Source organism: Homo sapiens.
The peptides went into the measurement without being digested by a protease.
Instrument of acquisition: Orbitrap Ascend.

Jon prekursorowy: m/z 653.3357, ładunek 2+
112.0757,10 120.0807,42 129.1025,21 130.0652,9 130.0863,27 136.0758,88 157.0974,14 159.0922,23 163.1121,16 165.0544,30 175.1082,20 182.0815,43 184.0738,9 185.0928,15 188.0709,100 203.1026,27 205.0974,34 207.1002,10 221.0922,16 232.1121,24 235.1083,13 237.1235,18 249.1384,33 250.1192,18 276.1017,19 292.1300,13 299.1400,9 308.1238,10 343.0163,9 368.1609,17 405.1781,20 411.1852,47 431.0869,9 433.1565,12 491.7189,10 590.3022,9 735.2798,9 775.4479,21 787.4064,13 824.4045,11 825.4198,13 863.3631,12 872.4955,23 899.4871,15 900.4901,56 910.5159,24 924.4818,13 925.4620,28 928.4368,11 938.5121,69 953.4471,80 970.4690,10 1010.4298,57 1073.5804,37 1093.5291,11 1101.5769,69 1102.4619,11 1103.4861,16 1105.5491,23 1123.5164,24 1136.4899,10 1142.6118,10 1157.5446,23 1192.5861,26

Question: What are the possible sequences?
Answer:
1. ISAARLYYYW [high]

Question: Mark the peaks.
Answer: immonium Y = 136.0758; immonium W = 159.0922; y_1 = 205.0974; y_2 = 368.1609; b_7 = 775.4479; a_8 = 910.5159; b_8 = 938.5121; a_9 = 1073.5804; b_9 = 1101.5769; y_8 = 1105.5491; y_9 = 1192.5861

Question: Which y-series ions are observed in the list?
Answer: y1, y2, y8 and y9.